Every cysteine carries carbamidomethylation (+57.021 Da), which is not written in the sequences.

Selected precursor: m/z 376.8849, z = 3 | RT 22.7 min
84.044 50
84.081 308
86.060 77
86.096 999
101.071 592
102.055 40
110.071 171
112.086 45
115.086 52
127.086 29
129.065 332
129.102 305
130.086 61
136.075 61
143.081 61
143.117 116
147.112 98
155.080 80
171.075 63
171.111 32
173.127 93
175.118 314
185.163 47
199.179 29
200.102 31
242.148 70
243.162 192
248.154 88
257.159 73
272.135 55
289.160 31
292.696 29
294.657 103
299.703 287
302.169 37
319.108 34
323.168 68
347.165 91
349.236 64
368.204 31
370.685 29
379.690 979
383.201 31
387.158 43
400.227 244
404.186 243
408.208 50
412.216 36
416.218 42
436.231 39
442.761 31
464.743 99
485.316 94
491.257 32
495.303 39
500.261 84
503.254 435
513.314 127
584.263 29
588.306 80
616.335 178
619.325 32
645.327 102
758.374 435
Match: RDKIIVNDR 90%
Modifications: none; Mass error: -7.3 ppm; Intensity explained: 37%; Backbone bonds with an ion: 6 of 8; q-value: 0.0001; Protein's organism: Homo sapiens
Annotation: 175.118 y1 +R, 404.186 y3 +ND, 503.254 y4 +V, 616.335 y5 +I, 272.135 b2 +RD, 400.227 b3 +K, 513.314 b4 +I, 257.159 b4^2+, 387.158 y3-17, 383.201 b3-17, 495.303 b4-18, 248.154 b4-18^2+, 485.316 a4, 84.081 immonium K-17, 86.096 immonium L/I, 112.086 immonium R-17

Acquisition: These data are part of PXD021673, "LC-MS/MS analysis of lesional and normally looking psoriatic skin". Organism: Homo sapiens. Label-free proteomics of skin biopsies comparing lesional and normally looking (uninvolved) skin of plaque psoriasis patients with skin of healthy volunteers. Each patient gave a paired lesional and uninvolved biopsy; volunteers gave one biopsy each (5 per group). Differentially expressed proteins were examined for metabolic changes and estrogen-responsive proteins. Experimental condition: material: healthy skin; clinical group: healthy volunteer. The protein sample was treated with trypsin for digestion. Instrument: Q Exactive, HCD.